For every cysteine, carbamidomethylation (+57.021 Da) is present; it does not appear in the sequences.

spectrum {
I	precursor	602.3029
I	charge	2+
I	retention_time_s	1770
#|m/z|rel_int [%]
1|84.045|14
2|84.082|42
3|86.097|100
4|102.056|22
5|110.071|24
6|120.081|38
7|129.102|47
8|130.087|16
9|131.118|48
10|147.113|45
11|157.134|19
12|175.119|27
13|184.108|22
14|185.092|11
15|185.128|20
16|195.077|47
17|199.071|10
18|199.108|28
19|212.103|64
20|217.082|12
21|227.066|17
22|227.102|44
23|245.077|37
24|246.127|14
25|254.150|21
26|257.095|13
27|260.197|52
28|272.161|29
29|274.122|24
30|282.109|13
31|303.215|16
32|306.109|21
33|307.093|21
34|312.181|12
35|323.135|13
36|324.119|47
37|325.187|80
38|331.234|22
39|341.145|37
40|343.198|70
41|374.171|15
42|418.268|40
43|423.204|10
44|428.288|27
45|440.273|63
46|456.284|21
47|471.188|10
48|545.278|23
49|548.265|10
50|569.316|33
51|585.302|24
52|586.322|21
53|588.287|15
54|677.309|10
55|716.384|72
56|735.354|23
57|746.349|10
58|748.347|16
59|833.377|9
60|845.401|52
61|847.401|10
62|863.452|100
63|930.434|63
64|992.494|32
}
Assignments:
mz,ion
147.113,y1+ +K
303.215,y2+ +R
440.273,y3+ +H
569.316,y4+ +E
716.384,y5+ +F
863.452,y6+ +F
992.494,y7+ +E
545.278,y8++ +P
212.103,b2+ +NP
341.145,b3+ +E
129.102,y1-H2O+
130.087,y1-NH3+
195.077,b2-NH3+
323.135,b3-H2O+
324.119,b3-NH3+
471.188,b4-NH3+
184.108,a2+
374.171,int. PEF
84.045,immonium E-H2O
84.082,immonium K-NH3
102.056,immonium E
110.071,immonium H
120.081,immonium F
Best hit: NPEFFEHRK, 0.99
Mods: none
Bond coverage: 8 of 8
From protein: Bifunctional 3'-phosphoadenosine 5'-phosphosulfate synthase 1 (PAPSS1, O43252)
Residues: 340-348
Taxon: Homo sapiens
Observed mass: 1202.591 Da

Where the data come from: The sample derives from Homo sapiens. Enzyme: trypsin. Dissociation method: HCD.